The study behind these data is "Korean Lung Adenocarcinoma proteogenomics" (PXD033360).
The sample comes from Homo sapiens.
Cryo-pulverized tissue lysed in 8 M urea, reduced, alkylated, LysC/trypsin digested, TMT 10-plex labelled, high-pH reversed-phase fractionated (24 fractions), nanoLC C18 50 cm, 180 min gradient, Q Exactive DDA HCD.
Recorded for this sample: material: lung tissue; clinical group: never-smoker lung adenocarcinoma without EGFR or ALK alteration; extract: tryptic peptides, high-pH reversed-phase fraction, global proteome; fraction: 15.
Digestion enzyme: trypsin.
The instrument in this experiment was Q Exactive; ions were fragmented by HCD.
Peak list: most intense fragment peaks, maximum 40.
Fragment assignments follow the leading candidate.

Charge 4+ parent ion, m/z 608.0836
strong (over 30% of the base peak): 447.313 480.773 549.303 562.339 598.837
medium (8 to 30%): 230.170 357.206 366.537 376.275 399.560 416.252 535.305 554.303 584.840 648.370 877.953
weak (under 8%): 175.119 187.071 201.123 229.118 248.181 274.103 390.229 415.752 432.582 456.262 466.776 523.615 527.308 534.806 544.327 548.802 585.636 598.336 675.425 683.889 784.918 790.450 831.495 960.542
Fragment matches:
  376.275 y1 +K(+229.16)
  447.313 y2 +A
  562.339 y3 +D
  675.425 y4 +L
  790.450 y5 +D
  831.495 b3 +(+229.16)-K(+229.16)ED
  416.252 b3^2
  960.542 b4 +E
  480.773 b4^2
  549.303 b5^2 +H
  366.537 b5^3
  598.837 b6^2 +V
  399.560 b6^3
  648.370 b7^2 +V
  432.582 b7^3
  683.889 b8^2 +A
  456.262 b8^3
  784.918 b10^2 +SD
  523.615 b10^3
  877.953 b12^2 +AD
  585.636 b12^3
  544.327 y3-18
  187.071 internal DA
  201.123 internal DL-28
  229.118 internal DL
  274.103 internal ASD
  230.170 whole tag
Interpretation: (+229.16)-K(+229.16)EDEHVVASDADLDAK(+229.16) (very high, 99%)
Modifications: a TMT 6/10/11-plex tag on the N-terminus, a TMT 6/10/11-plex tag on K1 and a TMT 6/10/11-plex tag on K16
Theoretical neutral mass: 2428.3054 Da
Intensity explained: 81%
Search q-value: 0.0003
Protein match: Islet cell autoantigen 1 (ICA1, Q05084)
Location: 44-59
Measured neutral mass: 2428.305 Da
Residues whose order the peaks leave open: K1-D3, S9-D10